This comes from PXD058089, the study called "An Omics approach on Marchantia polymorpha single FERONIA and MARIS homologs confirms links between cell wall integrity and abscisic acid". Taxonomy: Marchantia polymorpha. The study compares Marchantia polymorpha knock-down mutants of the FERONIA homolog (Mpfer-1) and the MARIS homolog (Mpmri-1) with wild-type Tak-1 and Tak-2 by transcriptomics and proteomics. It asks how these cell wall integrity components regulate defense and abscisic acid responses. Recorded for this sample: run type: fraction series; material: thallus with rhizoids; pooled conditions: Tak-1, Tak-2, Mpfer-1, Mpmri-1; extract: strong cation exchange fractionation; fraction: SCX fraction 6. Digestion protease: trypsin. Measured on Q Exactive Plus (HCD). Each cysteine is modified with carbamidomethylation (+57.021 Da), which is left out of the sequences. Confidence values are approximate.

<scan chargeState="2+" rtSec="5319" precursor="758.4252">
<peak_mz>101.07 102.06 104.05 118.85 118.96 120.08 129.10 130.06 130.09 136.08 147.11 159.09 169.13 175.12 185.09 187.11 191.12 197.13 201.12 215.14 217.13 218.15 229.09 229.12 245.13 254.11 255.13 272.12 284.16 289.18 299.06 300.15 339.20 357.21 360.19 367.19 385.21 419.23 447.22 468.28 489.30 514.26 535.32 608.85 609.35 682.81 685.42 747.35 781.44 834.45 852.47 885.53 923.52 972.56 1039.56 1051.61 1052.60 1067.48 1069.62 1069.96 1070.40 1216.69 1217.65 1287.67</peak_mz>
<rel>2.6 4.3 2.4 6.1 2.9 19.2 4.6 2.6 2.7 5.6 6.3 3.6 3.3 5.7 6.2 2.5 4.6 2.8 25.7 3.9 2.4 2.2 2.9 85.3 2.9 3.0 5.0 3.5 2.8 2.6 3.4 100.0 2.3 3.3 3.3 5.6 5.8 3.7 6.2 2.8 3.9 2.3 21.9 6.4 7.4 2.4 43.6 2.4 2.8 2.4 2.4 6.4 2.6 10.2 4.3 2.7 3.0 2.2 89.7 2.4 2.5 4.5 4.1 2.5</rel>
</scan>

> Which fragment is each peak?
147.11 y1; 218.15 y2; 289.18 y3; 489.30 y5; 685.42 y7; 885.53 y9; 972.56 y10; 1069.62 y11; 535.32 y11^2; 1216.69 y12; 608.85 y12^2; 229.12 b2; 300.15 b3; 447.22 b4; 129.10 y1-H2O; 130.09 y1-NH3; 1051.61 y11-H2O; 1052.60 y11-NH3; 201.12 a2; 419.23 a4; 169.13 internal PV-CO; 185.09 internal PS; 187.11 internal VS; 197.13 internal PV; 217.13 internal FP-CO; 245.13 internal FP; 254.11 internal PSS-H2O; 272.12 internal PSS; 284.16 internal PVS; 385.21 internal PSSI; 468.28 internal PVSLA; 120.08 Imm-F; 609.35 y12^2 iso1

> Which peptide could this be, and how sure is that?
DLAFPSSIPVSLAAK
Certainty: confident, 99%

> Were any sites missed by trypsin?
No, none.

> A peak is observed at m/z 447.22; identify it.
m/z 447.22 represents b4, namely the first 4 residues (DLAF), charge 1+.

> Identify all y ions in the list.
y1, y2, y3, y5, y7, y9, y10, y11 and y12.